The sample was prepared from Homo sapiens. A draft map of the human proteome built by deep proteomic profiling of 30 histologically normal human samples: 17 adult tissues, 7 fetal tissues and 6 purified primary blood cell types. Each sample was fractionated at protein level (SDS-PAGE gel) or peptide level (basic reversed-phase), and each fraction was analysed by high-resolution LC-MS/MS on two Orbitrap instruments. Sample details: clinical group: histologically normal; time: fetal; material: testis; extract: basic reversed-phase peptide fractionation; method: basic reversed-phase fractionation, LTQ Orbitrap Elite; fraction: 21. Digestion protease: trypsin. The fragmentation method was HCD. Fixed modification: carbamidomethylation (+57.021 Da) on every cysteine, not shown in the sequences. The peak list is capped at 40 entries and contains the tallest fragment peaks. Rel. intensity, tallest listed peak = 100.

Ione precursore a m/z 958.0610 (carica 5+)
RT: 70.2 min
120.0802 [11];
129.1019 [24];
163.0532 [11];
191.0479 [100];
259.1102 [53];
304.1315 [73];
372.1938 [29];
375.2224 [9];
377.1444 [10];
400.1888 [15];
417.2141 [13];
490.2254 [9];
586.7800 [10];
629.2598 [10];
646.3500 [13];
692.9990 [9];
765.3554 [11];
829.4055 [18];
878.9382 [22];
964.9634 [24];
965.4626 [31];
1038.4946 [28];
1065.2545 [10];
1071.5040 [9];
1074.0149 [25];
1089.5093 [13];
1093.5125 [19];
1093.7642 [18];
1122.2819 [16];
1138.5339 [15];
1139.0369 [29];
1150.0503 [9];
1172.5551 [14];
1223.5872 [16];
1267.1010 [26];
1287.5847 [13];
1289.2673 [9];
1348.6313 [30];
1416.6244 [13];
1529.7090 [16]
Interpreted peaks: 120.08 -> immonium F, 129.10 -> y1-H2O, 163.05 -> a1, 191.05 -> b1, 304.13 -> b2, 375.22 -> y3, 377.14 -> internal NDF, 417.21 -> b3, 490.23 -> internal LNDF, 586.78 -> y9(2+), 629.26 -> b5-NH3, 646.35 -> y5, 765.36 -> y12(2+), 829.41 -> y13(2+), 878.94 -> y14(2+), 964.96 -> y16(2+), 965.46 -> y16(2+)+i, 1038.49 -> y17(2+), 1071.50 -> y8, 1074.01 -> y18(2+), 1138.53 -> y19(2+), 1139.04 -> y19(2+)+i, 1172.56 -> y9, 1223.59 -> y21(2+), 1267.10 -> y22(2+), 1287.58 -> y10, 1348.63 -> y23(2+), 1416.62 -> y11, 1529.71 -> y12
Best candidate: (carb)-M(ox)LLNDFLNDQNRDKNSIYSGLEAFGDVKLEDTYFDRDVEK - strong
Chemical formula: C208H317N55O73S
Theoretical neutral mass: 4785.2504 Da
Precursor error: +3.8 ppm
Share of listed intensity explained: 76%
Backbone bonds with an ion: 19 of 39
Protein's organism: Homo sapiens
Precursor neutral mass: 4785.269 Da